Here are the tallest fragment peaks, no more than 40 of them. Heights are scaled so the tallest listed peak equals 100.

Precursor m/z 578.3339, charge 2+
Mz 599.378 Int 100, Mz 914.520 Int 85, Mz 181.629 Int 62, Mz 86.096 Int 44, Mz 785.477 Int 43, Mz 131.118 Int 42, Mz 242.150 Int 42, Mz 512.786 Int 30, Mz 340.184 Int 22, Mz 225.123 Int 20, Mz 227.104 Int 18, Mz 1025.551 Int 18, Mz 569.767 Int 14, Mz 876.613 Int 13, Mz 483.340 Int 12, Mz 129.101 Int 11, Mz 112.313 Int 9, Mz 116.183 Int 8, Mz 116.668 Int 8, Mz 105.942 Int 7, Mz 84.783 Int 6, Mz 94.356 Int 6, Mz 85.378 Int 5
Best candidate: LQESVPELLK
Confidence: high
Mods: none; Bonds covered: 3 of 9; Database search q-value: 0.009; Precursor neutral mass: 1154.653 Da; Residues whose order the peaks leave open: L1-Q2, S4-V5, P6-K10
Peak labels: 599.378 (y5) | 914.520 (y8) | 86.096 (imm. L/I) | 785.477 (y7) | 242.150 (b2) | 512.786 (y9-18^2) | 340.184 (int. PEL) | 225.123 (b2-17) | 227.104 (int. PE) | 1025.551 (y9-17) | 129.101 (y1-18)

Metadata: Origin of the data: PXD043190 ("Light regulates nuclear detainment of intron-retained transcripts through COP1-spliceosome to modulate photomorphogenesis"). Source species: Arabidopsis thaliana. The sample: genotype: DCS1 overexpression (YFP tag); treatment: immunoprecipitation bait DCS1 (YFP tag). Proteolytic enzyme: trypsin. The instrument in this experiment was Orbitrap Fusion; ions were fragmented by HCD.